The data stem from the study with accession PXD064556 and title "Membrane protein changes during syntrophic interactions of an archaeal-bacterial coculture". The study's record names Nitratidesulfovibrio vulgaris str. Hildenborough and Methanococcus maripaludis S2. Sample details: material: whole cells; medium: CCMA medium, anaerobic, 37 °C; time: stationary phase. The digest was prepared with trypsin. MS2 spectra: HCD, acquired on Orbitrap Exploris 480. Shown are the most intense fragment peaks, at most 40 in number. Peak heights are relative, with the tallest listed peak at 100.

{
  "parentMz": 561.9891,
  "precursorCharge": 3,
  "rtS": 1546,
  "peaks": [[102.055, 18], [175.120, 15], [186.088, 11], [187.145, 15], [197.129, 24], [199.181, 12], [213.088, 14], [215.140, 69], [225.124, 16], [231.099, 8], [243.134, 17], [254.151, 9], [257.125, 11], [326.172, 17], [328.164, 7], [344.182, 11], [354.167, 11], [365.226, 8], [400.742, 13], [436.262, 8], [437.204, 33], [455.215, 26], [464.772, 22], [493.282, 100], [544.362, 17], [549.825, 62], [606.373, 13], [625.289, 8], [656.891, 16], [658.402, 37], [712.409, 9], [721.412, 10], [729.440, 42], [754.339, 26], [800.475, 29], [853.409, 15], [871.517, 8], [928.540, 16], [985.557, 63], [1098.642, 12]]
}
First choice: ELETLIGGAAANGAIKR (confidence 99%)
Mods: none | Molecular formula: C72H126N22O24 | Monoisotopic mass: 1682.9315 Da | Matched intensity: 82% | Bond coverage: 12 of 16 | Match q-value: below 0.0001 | Source protein: H(2)-forming methylenetetrahydromethanopterin dehydrogenase related protein (hmdII, Q6LWJ3) | Residues: 318-334 | Organism: Methanococcus maripaludis | Precursor neutral mass: 1682.945 Da
Ion assignments: 102.055 a1, 175.120 y1, 186.088 internal-AN, 213.088 internal-ET-H2O, 215.140 a2, 225.124 b2-H2O, 231.099 internal-ET, 243.134 b2, 257.125 internal-AAN, 328.164 internal-AAAN, 344.182 a3, 354.167 b3-H2O, 365.226 y7++, 400.742 y8++, 436.262 y9++, 455.215 b4-H2O, 464.772 y10++, 493.282 y11++, 544.362 y5, 549.825 y12++, 606.373 y13++, 656.891 y14++, 658.402 y6, 712.409 y7-NH3, 721.412 y15++, 729.440 y7, 800.475 y8, 871.517 y9, 928.540 y10, 985.557 y11, 1098.642 y12